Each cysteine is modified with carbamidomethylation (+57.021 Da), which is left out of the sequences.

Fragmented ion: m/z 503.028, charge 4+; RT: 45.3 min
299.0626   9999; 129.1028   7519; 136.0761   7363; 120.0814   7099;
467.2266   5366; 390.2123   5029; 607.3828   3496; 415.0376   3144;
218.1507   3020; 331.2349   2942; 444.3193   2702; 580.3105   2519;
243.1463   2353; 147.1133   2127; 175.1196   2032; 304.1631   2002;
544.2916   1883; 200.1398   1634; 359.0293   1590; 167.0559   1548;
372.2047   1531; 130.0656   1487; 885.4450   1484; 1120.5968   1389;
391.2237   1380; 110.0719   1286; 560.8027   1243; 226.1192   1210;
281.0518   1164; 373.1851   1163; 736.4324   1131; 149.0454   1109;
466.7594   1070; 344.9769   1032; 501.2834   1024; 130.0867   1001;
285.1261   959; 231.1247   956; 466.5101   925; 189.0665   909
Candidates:
* NKFPGFAKPGTEQYLLAK: high
Modifications: none | Molecular formula: C95H145N23O25 | Theoretical neutral mass: 2008.0782 Da | Explained intensity: 54% | Protein's organism: Homo sapiens
Marked peaks:
* 147.11 = y1 +K
* 218.15 = y2 +A
* 331.23 = y3 +L
* 444.32 = y4 +L
* 607.38 = y5 +Y
* 243.15 = b2 +NK
* 390.21 = b3 +F
* 544.29 = b5 +PG
* 129.10 = y1-H2O
* 130.09 = y1-NH3
* 200.14 = y2-H2O
* 226.12 = b2-NH3
* 372.20 = b3-H2O
* 373.19 = b3-NH3
* 501.28 = PGFAK internal
* 120.08 = imm(F)
* 136.08 = imm(Y)

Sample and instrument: The specimen is from Homo sapiens. Spectra were acquired by HCD fragmentation.